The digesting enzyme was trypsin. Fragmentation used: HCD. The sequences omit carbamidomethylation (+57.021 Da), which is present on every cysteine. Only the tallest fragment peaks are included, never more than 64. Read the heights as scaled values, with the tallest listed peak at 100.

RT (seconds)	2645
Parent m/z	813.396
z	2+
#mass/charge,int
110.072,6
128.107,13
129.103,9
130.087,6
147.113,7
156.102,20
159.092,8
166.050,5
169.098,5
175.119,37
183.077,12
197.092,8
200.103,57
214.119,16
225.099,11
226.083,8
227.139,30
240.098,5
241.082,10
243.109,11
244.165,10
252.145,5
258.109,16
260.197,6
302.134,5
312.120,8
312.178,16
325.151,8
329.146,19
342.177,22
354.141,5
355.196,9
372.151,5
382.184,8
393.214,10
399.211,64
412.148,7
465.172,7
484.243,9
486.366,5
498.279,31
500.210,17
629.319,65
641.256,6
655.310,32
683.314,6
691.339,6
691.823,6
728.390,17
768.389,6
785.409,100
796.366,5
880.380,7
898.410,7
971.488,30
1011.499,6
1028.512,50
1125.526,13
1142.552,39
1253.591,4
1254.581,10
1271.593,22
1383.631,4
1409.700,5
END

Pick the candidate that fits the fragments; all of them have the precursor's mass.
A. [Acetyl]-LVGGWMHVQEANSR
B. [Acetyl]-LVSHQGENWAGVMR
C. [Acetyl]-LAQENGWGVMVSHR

C, sequence [Acetyl]-LAQENGWGVMVSHR. Counting the matched b and y ions gives 2 for A, 2 for B and 17 for C.

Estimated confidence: high, 99%
Annotation:
- immonium H, 110.07
- a1, 128.11
- b1, 156.10
- immonium W, 159.09
- y1, 175.12
- AQ internal, 200.10
- SH internal, 225.10
- b2, 227.14
- QE-H2O internal, 240.10
- QE internal, 258.11
- y2, 312.18
- AQE internal, 329.15
- QEN-H2O internal, 354.14
- b3, 355.20
- QEN internal, 372.15
- y3-NH3, 382.18
- y3, 399.21
- b4, 484.24
- y4, 498.28
- y5, 629.32
- b6, 655.31
- y12-NH3²⁺, 691.82
- y6, 728.39
- y7-NH3, 768.39
- y7, 785.41
- b8, 898.41
- y8, 971.49
- y9, 1028.51
- y10-NH3, 1125.53
- y10, 1142.55
- y11-H2O, 1253.59
- y11-NH3, 1254.58
- y11, 1271.59